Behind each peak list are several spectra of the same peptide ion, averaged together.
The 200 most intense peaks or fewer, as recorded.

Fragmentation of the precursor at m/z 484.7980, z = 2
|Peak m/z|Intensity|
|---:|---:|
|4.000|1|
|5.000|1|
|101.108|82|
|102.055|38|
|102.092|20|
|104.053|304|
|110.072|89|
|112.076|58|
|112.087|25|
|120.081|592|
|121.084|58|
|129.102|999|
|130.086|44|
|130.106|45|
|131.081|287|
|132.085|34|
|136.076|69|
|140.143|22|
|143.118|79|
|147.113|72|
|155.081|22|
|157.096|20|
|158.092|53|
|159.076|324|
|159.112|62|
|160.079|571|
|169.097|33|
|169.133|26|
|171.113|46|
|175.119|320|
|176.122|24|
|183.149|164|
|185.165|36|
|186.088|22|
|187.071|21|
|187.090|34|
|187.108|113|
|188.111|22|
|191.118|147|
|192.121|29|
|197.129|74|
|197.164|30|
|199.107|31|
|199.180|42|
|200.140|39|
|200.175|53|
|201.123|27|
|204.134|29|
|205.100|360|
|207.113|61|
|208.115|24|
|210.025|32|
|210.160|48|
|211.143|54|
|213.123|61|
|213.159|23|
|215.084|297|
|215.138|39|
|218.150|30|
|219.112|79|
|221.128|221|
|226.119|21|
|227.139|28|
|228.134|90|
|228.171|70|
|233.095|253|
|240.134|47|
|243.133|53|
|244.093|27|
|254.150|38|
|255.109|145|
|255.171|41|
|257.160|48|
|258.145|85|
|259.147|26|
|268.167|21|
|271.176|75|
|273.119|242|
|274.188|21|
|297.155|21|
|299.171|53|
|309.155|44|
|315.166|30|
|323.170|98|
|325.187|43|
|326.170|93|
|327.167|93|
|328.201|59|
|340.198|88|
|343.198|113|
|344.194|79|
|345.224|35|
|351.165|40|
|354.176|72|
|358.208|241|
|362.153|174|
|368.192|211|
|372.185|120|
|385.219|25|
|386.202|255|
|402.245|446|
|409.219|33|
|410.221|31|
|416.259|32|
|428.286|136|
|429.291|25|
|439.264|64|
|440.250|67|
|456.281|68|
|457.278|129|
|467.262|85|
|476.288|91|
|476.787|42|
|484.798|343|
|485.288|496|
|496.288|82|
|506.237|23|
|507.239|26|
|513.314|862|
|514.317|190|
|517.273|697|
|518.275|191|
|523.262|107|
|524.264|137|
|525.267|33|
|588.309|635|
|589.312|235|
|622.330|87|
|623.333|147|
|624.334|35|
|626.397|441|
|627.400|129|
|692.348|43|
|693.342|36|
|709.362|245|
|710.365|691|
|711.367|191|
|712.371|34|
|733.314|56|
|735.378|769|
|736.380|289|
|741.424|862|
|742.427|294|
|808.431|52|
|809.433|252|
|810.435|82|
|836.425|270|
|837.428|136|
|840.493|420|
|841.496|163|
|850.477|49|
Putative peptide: KVDIPAGLR, 99%
Modified residues: none; Chemical formula: C43H77N13O12; Matched intensity: 26%; Backbone bonds with an ion: 7 of 8; Stretches of unproven order: G7-L8
Ions assigned: 101.108 [a1], 112.087 [R-NH3 immonium], 158.092 [y1-NH3], 175.119 [y1], 176.122 [y1 isotope], 200.175 [a2], 210.160 [b2-H2O], 211.143 [b2-NH3], 226.119 [internal PAG], 228.171 [b2], 257.160 [y5 2+], 268.167 [b5-H2O 2+], 271.176 [y2-NH3], 325.187 [b3-H2O], 326.170 [b3-NH3], 328.201 [y3-NH3], 343.198 [b3], 345.224 [y3], 416.259 [y4], 428.286 [a4], 429.291 [a4 isotope], 456.281 [b4], 476.288 [precursor-NH3 2+], 476.787 [precursor-NH3 2+ isotope], 484.798 [precursor 2+], 496.288 [y5-NH3], 513.314 [y5], 514.317 [y5 isotope], 626.397 [y6], 627.400 [y6 isotope], 741.424 [y7], 742.427 [y7 isotope], 840.493 [y8], 841.496 [y8 isotope]

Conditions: In terms of species, the sample is from Escherichia coli. Fragmentation was carried out by HCD.